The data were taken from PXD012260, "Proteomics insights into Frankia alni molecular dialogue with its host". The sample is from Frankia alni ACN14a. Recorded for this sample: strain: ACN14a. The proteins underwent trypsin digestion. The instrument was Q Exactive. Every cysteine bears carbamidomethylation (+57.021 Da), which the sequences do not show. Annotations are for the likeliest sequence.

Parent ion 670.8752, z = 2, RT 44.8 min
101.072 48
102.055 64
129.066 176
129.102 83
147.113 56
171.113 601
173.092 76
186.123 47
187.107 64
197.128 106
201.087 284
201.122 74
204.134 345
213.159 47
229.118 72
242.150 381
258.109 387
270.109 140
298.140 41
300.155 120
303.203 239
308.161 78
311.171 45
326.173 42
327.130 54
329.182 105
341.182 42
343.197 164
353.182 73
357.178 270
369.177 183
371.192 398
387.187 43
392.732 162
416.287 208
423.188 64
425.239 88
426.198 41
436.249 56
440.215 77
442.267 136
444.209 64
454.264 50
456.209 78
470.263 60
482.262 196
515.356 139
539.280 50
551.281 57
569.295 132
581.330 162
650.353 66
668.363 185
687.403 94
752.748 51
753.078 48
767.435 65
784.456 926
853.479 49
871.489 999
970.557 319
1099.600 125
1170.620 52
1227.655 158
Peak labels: 871.489 = y9; 784.456 = y8; 171.113 = b2; 371.192 = b4; 258.109 = internal GAE; 242.150 = b3; 204.134 = y2; 970.557 = y10; 201.087 = internal AE; 357.178 = internal GAEV; 303.203 = y3; 416.287 = y4; 482.262 = internal PGDVL; 369.177 = internal PGDV; 129.066 = internal GA; 343.197 = a4; 392.732 = y8++; 581.330 = internal PGDVLV; 1227.655 = y13; 270.109 = internal PGD; 515.356 = y5; 442.267 = a5; 1099.600 = y11; 300.155 = internal AEV; 687.403 = y7; 129.102 = y1-H2O; 173.092 = internal AE-CO; 201.122 = internal EV-CO; 353.182 = b4-H2O; 229.118 = internal EV; 767.435 = y8-NH3; 102.055 = Imm-E; 187.107 = y2-NH3; 470.263 = b5; 436.249 = y9++; 147.113 = y1; 539.280 = b6-H2O; 853.479 = y9-H2O; 101.072 = internal GA-CO; 186.123 = y2-H2O; 213.159 = internal VL; 387.187 = internal AEVS; 341.182 = internal VSPG
Proposed peptides:
  IGAEVSPGDVLVGK - very strong, 99%
Modified residues: none; Monoisotopic mass: 1339.7347 Da; Error: +0.8 ppm; Matched intensity: 85%; Backbone bonds with an ion: 12 of 13; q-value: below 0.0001; Neutral mass: 1339.736 Da